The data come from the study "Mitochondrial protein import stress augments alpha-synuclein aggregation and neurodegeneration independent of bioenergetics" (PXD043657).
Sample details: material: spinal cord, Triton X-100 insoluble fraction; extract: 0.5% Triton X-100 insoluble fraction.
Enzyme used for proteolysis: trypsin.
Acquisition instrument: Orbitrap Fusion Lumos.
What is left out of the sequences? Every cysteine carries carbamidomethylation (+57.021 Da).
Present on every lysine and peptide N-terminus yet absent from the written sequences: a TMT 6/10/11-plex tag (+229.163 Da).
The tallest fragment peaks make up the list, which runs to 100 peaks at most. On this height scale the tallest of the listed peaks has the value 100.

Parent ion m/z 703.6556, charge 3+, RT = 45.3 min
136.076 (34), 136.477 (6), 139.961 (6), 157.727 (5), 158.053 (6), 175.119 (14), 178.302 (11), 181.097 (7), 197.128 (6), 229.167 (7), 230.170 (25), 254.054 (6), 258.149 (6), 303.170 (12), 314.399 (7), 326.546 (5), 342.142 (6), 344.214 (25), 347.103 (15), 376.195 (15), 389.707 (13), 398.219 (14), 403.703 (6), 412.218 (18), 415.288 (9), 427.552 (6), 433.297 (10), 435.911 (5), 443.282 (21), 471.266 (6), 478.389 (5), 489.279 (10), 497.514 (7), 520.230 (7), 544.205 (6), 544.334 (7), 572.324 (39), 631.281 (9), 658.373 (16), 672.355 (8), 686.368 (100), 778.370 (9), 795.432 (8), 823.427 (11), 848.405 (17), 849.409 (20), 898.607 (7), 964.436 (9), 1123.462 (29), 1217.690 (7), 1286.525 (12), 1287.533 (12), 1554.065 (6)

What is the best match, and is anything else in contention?
NVENHYCDACQLSNR
ID confidence: 0.99

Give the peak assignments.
[(175.119, "y1 +R"), (376.195, "y3 +SN"), (489.279, "y4 +L"), (848.405, "y7 +ACQ"), (1123.462, "y9 +CD"), (1286.525, "y10 +Y"), (344.214, "b1 +N"), (443.282, "b2 +V"), (572.324, "b3 +E"), (686.368, "b4 +N"), (823.427, "b5 +H"), (412.218, "b5++"), (631.281, "b8++ +YCD"), (471.266, "y4-H2O"), (403.703, "b5-NH3++"), (415.288, "a2"), (544.334, "a3"), (658.373, "a4"), (795.432, "a5"), (347.103, "int. CDA"), (136.076, "imm(Y)"), (230.170, "tag ion"), (1287.533, "y10 isotope")]

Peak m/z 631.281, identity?
The ion at m/z 631.281 is b8++, corresponding to the first 8 residues (NVENHYCD), charge 2+.

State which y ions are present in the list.
y1, y3, y4, y7, y9 and y10.

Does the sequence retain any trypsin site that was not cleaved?
No missed sites.